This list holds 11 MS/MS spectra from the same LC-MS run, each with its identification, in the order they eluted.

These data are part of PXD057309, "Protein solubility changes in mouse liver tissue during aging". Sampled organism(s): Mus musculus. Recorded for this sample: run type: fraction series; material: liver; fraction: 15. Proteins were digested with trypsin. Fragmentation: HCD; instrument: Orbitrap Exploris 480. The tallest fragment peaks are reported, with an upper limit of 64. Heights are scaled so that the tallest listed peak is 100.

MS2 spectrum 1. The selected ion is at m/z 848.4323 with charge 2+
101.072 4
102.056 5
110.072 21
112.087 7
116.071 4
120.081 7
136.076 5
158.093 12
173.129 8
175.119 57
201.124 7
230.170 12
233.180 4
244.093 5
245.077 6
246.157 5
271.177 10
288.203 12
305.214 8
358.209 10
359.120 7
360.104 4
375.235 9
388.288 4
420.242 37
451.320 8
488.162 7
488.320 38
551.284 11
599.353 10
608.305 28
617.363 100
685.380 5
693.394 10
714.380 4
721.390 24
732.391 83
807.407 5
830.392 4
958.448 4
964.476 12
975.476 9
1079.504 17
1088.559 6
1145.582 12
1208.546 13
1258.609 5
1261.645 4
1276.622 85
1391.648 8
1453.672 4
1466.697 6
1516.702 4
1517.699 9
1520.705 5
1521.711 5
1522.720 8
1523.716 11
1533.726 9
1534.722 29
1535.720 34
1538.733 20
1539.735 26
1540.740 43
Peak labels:
* 175.119 = y1
* 288.203 = y2
* 375.235 = y3
* 488.320 = y4
* 617.363 = y5
* 732.391 = y6
* 975.476 = y8
* 1088.559 = y9
* 1145.582 = y10
* 1276.622 = y11
* 420.242 = b1
* 551.284 = b2
* 608.305 = b3
* 721.390 = b4
* 964.476 = b6
* 1079.504 = b7
* 1208.546 = b8
* 158.093 = y1-NH3
* 271.177 = y2-NH3
* 358.209 = y3-NH3
* 599.353 = y5-H2O
* 714.380 = y6-H2O
* 830.392 = y7-NH3
* 958.448 = y8-NH3
* 1258.609 = y11-H2O
* 693.394 = a4
* 173.129 = internal LS-CO
* 201.124 = internal LS
* 244.093 = internal QD
* 245.077 = internal DE
* 359.120 = internal QDD
* 360.104 = internal DDE
* 488.162 = internal QDDE
* 101.072 = imm(Q)
* 102.056 = imm(E)
* 112.087 = imm(R-NH3)
* 305.214 = whole tag
Ranked matches:
  (tmtpro)-DMGIQDDELSLR (0.99)

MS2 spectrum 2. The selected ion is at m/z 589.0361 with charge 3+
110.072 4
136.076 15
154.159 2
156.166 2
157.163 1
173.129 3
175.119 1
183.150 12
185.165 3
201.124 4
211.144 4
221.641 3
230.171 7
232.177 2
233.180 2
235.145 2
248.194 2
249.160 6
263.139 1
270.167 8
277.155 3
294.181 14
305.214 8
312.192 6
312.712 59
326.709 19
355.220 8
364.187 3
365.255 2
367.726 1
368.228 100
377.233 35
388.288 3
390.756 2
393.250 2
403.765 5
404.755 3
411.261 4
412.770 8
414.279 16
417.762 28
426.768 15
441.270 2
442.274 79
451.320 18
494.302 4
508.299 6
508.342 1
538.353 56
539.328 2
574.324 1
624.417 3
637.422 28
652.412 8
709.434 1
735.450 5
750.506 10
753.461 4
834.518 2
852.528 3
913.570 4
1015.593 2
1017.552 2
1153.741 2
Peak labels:
* 451.320 = y1
* 538.353 = y2
* 637.422 = y3
* 750.506 = y4
* 913.570 = y5
* 442.274 = b1
* 221.641 = b1^2
* 539.328 = b2
* 270.167 = b2^2
* 652.412 = b3
* 326.709 = b3^2
* 753.461 = b4
* 377.233 = b4^2
* 852.528 = b5
* 426.768 = b5^2
* 1015.593 = b6
* 508.299 = b6^2
* 735.450 = b4-H2O
* 368.228 = b4-H2O^2
* 834.518 = b5-H2O
* 417.762 = b5-H2O^2
* 414.279 = a1
* 624.417 = a3
* 173.129 = internal TV-CO
* 183.150 = internal PI-CO
* 201.124 = internal TV
* 211.144 = internal PI
* 235.145 = internal VY-CO
* 249.160 = internal YL-CO
* 263.139 = internal VY
* 277.155 = internal YL
* 294.181 = internal PIT-H2O
* 312.192 = internal PIT
* 364.187 = internal TVY
* 411.261 = internal PITV
* 574.324 = internal PITVY
* 110.072 = imm(H)
* 136.076 = imm(Y)
* 305.214 = whole tag
Ranked matches:
  (tmtpro)-HPITVYLVSK(tmtpro) (0.99)

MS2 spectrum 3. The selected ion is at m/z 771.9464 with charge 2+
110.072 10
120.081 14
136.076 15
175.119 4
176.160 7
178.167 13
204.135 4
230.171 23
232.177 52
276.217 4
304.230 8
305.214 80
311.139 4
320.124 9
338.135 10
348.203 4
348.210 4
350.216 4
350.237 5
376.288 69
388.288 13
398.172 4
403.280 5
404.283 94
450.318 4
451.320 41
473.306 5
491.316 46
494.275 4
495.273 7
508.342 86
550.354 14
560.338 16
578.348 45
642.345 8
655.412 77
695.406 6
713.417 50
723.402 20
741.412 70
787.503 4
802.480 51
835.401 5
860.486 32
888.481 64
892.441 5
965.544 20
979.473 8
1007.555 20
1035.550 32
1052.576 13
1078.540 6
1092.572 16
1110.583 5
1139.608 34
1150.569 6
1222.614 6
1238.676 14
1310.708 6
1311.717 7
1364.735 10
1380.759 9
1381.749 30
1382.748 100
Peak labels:
* 451.320 = y1
* 508.342 = y2
* 655.412 = y3
* 802.480 = y4
* 965.544 = y5
* 1052.576 = y6
* 1139.608 = y7
* 404.283 = b1
* 491.316 = b2
* 578.348 = b3
* 741.412 = b4
* 888.481 = b5
* 1035.550 = b6
* 1092.572 = b7
* 473.306 = b2-H2O
* 560.338 = b3-H2O
* 723.402 = b4-H2O
* 376.288 = a1
* 550.354 = a3
* 713.417 = a4
* 860.486 = a5
* 1007.555 = a6
* 311.139 = internal YF
* 320.124 = internal SSY-H2O
* 338.135 = internal SSY
* 398.172 = internal SYF
* 120.081 = imm(F)
* 136.076 = imm(Y)
* 305.214 = whole tag
Ranked matches:
  (tmtpro)-VSSYFFGK(tmtpro) (0.99)

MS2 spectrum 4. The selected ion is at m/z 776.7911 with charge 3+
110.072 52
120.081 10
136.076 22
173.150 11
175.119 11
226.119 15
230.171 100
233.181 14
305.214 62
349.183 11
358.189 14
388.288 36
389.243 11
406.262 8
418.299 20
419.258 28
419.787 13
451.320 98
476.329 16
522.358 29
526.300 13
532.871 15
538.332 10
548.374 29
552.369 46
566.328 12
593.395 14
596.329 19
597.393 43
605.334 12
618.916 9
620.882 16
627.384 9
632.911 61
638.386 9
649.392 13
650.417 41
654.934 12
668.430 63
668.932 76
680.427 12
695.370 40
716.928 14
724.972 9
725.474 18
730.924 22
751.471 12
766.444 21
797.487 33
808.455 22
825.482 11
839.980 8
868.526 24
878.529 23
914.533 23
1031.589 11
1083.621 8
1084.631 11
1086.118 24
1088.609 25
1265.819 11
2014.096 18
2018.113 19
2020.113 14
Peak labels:
* 451.320 = y1
* 522.358 = y2
* 593.395 = y3
* 650.417 = y4
* 797.487 = y5
* 868.526 = y6
* 1031.589 = y7
* 1088.609 = y8
* 419.258 = b1
* 566.328 = b2
* 695.370 = b3
* 808.455 = b4
* 620.882 = b5^2
* 649.392 = b6^2
* 730.924 = b7^2
* 766.444 = b8^2
* 839.980 = b9^2
* 538.332 = a2
* 120.081 = imm(F)
* 136.076 = imm(Y)
* 305.214 = whole tag
Ranked matches:
  (tmtpro)-NFELK(tmtpro)GYAFGAAK(tmtpro) (0.99)

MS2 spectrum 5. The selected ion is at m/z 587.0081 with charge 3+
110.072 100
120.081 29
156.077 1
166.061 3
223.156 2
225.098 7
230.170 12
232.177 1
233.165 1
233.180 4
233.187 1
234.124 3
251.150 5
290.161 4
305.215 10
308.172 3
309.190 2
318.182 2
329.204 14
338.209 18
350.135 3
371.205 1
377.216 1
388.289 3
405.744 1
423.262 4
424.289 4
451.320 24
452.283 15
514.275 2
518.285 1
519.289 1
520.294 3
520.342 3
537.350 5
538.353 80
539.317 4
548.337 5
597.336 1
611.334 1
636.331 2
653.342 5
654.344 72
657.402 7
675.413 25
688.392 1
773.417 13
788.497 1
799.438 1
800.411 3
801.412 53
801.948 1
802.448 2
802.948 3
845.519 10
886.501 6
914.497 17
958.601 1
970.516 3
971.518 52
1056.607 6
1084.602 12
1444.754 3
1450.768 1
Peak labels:
* 451.320 = y1
* 538.353 = y2
* 675.413 = y3
* 338.209 = y3^2
* 788.497 = y4
* 845.519 = y5
* 423.262 = y5^2
* 958.601 = y6
* 452.283 = b1
* 539.317 = b2
* 654.344 = b3
* 801.412 = b4
* 914.497 = b5
* 971.518 = b6
* 1084.602 = b7
* 611.334 = b8^2
* 520.342 = y2-H2O
* 657.402 = y3-H2O
* 329.204 = y3-H2O^2
* 636.331 = b3-H2O
* 424.289 = a1
* 773.417 = a4
* 886.501 = a5
* 1056.607 = a7
* 223.156 = internal LH-CO
* 225.098 = internal HS
* 251.150 = internal LH
* 308.172 = internal GLH
* 318.182 = internal FLG
* 350.135 = internal SDF
* 110.072 = imm(H)
* 120.081 = imm(F)
* 305.215 = whole tag
Ranked matches:
  (tmtpro)-FSDFLGLHSK(tmtpro) (0.99)

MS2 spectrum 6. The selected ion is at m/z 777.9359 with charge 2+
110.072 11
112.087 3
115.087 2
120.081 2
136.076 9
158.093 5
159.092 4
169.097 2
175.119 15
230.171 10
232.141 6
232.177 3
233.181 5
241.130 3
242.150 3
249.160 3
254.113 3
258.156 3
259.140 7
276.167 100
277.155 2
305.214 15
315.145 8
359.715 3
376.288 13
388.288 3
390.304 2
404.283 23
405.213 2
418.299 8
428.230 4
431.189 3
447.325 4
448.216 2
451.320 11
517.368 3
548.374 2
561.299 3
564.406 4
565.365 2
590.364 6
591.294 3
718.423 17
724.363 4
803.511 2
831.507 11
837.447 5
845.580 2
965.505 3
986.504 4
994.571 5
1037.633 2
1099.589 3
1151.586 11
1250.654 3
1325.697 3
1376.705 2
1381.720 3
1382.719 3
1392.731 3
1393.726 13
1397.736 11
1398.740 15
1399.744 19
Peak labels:
* 175.119 = y1
* 276.167 = y2
* 448.216 = y4
* 561.299 = y5
* 724.363 = y6
* 837.447 = y7
* 965.505 = y8
* 1151.586 = y9
* 404.283 = b1
* 590.364 = b2
* 718.423 = b3
* 831.507 = b4
* 994.571 = b5
* 158.093 = y1-NH3
* 258.156 = y2-H2O
* 259.140 = y2-NH3
* 431.189 = y4-NH3
* 376.288 = a1
* 803.511 = a4
* 242.150 = internal QL
* 249.160 = internal LY-CO
* 277.155 = internal LY
* 315.145 = internal WQ
* 405.213 = internal QLY
* 428.230 = internal WQL
* 591.294 = internal WQLY
* 112.087 = imm(R-NH3)
* 136.076 = imm(Y)
* 159.092 = imm(W)
* 305.214 = whole tag
Ranked matches:
  (tmtpro)-VWQLYIGDTR (0.99)

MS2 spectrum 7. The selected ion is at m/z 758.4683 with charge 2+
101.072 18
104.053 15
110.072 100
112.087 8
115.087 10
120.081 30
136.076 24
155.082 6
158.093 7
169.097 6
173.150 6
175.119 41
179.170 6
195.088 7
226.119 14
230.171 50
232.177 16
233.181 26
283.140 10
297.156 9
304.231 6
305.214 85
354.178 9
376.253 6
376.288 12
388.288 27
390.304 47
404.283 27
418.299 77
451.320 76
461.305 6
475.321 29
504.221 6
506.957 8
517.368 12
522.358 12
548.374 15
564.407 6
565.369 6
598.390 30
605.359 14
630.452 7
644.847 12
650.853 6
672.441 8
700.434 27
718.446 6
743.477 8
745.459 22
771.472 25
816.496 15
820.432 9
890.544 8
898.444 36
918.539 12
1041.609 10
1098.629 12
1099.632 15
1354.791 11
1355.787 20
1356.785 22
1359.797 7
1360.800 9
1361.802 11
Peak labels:
* 451.320 = y1
* 598.390 = y2
* 745.459 = y3
* 816.496 = y4
* 1041.609 = y6
* 1098.629 = y7
* 418.299 = b1
* 475.321 = b2
* 700.434 = b4
* 771.472 = b5
* 918.539 = b6
* 390.304 = a1
* 672.441 = a4
* 743.477 = a5
* 890.544 = a6
* 283.140 = internal GPQ
* 297.156 = internal PQA
* 354.178 = internal GPQA
* 101.072 = imm(Q)
* 120.081 = imm(F)
* 305.214 = whole tag
* 1099.632 = y7 M+1
Ranked matches:
  (tmtpro)-LGPQAFFK(tmtpro) (0.99)

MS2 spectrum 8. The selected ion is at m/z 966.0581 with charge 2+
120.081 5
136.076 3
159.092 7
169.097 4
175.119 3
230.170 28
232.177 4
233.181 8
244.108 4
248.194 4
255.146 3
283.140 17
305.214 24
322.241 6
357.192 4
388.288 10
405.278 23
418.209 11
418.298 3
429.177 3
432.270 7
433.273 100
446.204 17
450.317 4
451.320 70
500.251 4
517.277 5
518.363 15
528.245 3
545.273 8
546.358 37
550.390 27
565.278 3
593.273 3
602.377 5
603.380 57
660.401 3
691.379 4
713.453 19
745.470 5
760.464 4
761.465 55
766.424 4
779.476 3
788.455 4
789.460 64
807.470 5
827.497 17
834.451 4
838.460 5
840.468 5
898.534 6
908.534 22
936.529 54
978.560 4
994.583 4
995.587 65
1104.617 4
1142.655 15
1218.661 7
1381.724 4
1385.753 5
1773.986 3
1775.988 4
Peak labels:
* 451.320 = y1
* 550.390 = y2
* 713.453 = y3
* 827.497 = y4
* 898.534 = y5
* 995.587 = y6
* 1142.655 = y7
* 1385.753 = y9
* 433.273 = b1
* 546.358 = b2
* 603.380 = b3
* 789.460 = b4
* 936.529 = b5
* 1104.617 = b7
* 1218.661 = b8
* 1381.724 = b9
* 978.560 = y6-NH3
* 405.278 = a1
* 518.363 = a2
* 761.465 = a4
* 908.534 = a5
* 169.097 = internal PA
* 244.108 = internal GW
* 283.140 = internal PAN
* 357.192 = internal IGW
* 446.204 = internal PANY
* 545.273 = internal PANYV
* 120.081 = imm(F)
* 136.076 = imm(Y)
* 159.092 = imm(W)
* 305.214 = whole tag
Ranked matches:
  (tmtpro)-QIGWFPANYVK(tmtpro) (0.99)

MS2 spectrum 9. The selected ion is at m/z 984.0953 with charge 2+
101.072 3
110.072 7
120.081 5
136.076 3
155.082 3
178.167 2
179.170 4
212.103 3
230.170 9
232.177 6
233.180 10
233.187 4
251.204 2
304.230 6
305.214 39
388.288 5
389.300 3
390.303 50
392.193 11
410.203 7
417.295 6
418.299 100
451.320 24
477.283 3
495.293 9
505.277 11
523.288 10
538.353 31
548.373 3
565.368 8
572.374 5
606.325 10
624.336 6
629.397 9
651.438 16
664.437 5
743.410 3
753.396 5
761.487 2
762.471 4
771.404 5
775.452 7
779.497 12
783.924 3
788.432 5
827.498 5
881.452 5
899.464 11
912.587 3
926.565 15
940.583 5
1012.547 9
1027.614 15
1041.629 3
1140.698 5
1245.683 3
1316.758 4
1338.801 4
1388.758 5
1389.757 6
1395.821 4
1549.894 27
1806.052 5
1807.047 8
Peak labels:
* 451.320 = y1
* 538.353 = y2
* 651.438 = y3
* 779.497 = y4
* 926.565 = y5
* 1027.614 = y6
* 1140.698 = y7
* 1338.801 = y9
* 1395.821 = y10
* 1549.894 = y12
* 775.452 = y12^2
* 418.299 = b1
* 572.374 = b3
* 629.397 = b4
* 827.498 = b6
* 940.583 = b7
* 1041.629 = b8
* 1316.758 = b10
* 761.487 = y4-H2O
* 762.471 = y4-NH3
* 390.303 = a1
* 912.587 = a7
* 155.082 = internal PG
* 212.103 = internal PGG
* 410.203 = internal PGGPT
* 523.288 = internal PGGPTL
* 101.072 = imm(Q)
* 120.081 = imm(F)
* 305.214 = whole tag
Ranked matches:
  (tmtpro)-LPGGPTLTFQISK(tmtpro) (0.99)

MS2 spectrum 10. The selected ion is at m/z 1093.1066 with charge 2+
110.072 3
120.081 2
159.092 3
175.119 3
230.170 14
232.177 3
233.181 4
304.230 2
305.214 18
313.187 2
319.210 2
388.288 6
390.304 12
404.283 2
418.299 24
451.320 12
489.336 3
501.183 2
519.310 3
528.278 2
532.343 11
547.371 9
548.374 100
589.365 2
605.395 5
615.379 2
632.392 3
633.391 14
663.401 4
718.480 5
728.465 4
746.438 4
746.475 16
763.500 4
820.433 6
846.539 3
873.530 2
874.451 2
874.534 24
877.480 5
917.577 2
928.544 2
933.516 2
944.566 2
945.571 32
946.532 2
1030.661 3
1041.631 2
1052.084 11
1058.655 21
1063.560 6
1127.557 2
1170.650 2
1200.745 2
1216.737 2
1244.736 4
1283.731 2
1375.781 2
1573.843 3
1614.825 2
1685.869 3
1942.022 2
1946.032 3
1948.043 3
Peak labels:
* 451.320 = y1
* 548.374 = y2
* 663.401 = y3
* 1127.557 = y6
* 418.299 = b1
* 532.343 = b2
* 633.391 = b3
* 746.475 = b4
* 874.534 = b5
* 945.571 = b6
* 1058.655 = b7
* 1244.736 = b8
* 1375.781 = b9
* 746.438 = y4-CH4SO
* 877.480 = y5-CH4SO
* 1063.560 = y6-CH4SO
* 615.379 = b3-H2O
* 728.465 = b4-H2O
* 928.544 = b6-NH3
* 1041.631 = b7-NH3
* 1573.843 = b11-CH4SO
* 390.304 = a1
* 605.395 = a3
* 718.480 = a4
* 846.539 = a5
* 917.577 = a6
* 1030.661 = a7
* 1216.737 = a8
* 313.187 = internal LQA
* 159.092 = imm(W)
* 305.214 = whole tag
Ranked matches:
  (tmtpro)-INTLQAIWMM(ox)DPK(tmtpro) (0.90)
  (tmtpro)-INTLQAIWM(ox)MDPK(tmtpro) (0.05)
The fragments leave the site open.

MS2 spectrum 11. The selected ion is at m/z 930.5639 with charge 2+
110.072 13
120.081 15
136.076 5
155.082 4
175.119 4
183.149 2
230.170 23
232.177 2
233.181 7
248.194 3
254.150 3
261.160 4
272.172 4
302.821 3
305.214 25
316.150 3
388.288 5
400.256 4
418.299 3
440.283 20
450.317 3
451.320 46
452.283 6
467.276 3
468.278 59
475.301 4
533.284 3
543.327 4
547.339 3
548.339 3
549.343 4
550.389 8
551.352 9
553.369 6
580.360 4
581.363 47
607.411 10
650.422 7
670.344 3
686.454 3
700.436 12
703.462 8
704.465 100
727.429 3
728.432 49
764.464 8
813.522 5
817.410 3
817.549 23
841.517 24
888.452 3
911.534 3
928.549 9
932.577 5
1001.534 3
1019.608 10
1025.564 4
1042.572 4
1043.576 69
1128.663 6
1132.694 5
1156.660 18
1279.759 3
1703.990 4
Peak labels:
* 451.320 = y1
* 550.389 = y2
* 607.411 = y3
* 704.465 = y4
* 817.549 = y5
* 932.577 = y6
* 1019.608 = y7
* 1132.694 = y8
* 1279.759 = y9
* 468.278 = b1
* 581.363 = b2
* 728.432 = b3
* 841.517 = b4
* 928.549 = b5
* 1043.576 = b6
* 1156.660 = b7
* 686.454 = y4-H2O
* 1025.564 = b6-H2O
* 440.283 = a1
* 553.369 = a2
* 700.436 = a3
* 813.522 = a4
* 1128.663 = a7
* 155.082 = internal PG
* 254.150 = internal PGV
* 261.160 = internal LF
* 316.150 = internal LSD
* 120.081 = imm(F)
* 136.076 = imm(Y)
* 305.214 = whole tag
Ranked matches:
  (tmtpro)-YLFLSDLPGVK(tmtpro) (0.99)